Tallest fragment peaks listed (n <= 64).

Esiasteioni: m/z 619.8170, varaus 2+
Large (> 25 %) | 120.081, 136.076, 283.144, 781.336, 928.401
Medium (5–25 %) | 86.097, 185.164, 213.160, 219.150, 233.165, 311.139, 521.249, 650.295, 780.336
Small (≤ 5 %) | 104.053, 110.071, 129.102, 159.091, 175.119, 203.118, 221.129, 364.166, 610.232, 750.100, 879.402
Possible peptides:
1) VLFVGLMDC[+57.0215]GK (confidence 0.99)
Modifications: carbamidomethylation on C9; Calculated mass: 1237.6199 Da; Cleavages seen: 5 of 10; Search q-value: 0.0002; Residues whose order the peaks leave open: V1-L2, G5-L6, M7-D8, C9-K11
Annotated peaks:
ion	m/z
y3	364.166
y5	610.232
y7	780.336
y8	879.402
b2	213.160
y1-H2O	129.102
a2	185.164
immonium L/I	86.097
immonium M	104.053
immonium F	120.081

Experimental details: Sample from Caenorhabditis elegans. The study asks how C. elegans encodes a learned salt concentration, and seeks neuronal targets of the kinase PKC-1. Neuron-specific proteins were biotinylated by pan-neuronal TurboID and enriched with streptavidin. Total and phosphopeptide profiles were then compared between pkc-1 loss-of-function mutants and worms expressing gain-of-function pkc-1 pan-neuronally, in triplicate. Recorded for this sample: material: whole animals, neuronal proteins labelled by TurboID; genotype: pan-neuronal pkc-1(A160E) gain of function; pan-neuronal TurboID; time: young adult; extract: streptavidin-enriched proteins, total peptides. The proteins underwent trypsin digestion. The measurements used Q Exactive HF as the mass spectrometer and HCD for fragmentation.